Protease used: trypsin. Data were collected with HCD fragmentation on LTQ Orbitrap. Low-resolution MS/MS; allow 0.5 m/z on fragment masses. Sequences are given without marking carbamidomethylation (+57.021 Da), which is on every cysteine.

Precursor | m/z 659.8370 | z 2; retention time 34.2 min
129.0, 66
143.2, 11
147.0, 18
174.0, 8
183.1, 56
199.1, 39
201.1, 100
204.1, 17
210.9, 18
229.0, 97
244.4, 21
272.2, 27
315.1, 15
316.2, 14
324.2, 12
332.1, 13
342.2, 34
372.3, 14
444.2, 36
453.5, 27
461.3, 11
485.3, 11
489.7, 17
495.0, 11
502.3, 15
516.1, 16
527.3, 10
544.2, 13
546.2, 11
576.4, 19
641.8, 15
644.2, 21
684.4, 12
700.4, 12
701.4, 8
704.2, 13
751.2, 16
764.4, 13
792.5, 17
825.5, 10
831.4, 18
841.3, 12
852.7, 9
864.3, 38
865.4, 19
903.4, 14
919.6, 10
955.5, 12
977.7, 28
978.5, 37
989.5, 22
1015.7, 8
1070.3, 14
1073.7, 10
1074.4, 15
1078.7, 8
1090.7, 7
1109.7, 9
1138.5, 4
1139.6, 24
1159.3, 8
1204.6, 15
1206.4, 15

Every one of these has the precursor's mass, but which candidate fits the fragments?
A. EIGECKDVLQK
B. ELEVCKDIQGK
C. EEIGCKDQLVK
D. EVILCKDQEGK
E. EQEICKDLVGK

The peptide is EVILCKDQEGK (D). Compare the matched b and y ions: 1 for A, 4 for B, 3 for C, 13 for D and 3 for E.

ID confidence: high, 99%
Matched peaks:
mz,ion
129.0,y1-18
147.0,y1
201.1,a2
204.1,y2
229.0,b2
315.1,y3-18
324.2,b3-18
342.2,b3
372.3,b6^2
444.2,y4-17
461.3,y4
704.2,y6
841.3,b7-17
864.3,y7
865.4,y7 M+1